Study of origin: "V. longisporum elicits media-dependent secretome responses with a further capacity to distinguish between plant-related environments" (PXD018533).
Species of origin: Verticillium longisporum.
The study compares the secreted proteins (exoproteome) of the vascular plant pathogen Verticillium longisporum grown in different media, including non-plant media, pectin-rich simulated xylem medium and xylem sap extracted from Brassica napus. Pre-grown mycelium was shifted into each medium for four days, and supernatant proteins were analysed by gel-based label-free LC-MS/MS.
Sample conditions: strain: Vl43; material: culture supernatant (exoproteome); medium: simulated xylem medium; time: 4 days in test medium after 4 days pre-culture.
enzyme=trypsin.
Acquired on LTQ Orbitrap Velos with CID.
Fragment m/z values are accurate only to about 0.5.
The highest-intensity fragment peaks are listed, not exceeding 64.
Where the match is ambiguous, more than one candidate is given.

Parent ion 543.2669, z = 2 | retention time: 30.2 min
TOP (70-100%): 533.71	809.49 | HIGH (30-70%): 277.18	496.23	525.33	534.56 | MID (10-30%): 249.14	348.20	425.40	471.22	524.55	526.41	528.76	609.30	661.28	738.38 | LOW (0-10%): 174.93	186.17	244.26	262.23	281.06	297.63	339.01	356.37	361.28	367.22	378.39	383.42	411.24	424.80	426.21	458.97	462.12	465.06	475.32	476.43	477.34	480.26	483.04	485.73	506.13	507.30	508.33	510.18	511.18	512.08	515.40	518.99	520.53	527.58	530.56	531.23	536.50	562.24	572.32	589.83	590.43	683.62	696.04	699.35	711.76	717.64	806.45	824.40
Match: FEAEIAYSR (99%)
Molecular formula: C49H72N12O16 | Calculated mass: 1084.5189 Da | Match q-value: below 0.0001 | Measured neutral mass: 1084.519 Da | Order not shown by the fragments: F1-E2, S8-R9
Labelled peaks: 244.26 is y2-H2O; 249.14 is a2; 262.23 is y2; 277.18 is b2; 348.20 is b3; 425.40 is y3; 426.21 is y3 isotope; 477.34 is b4; 496.23 is y4; 572.32 is b5-H2O; 590.43 is b5; 609.30 is y5; 661.28 is b6; 738.38 is y6; 806.45 is b7-H2O; 809.49 is y7; 824.40 is b7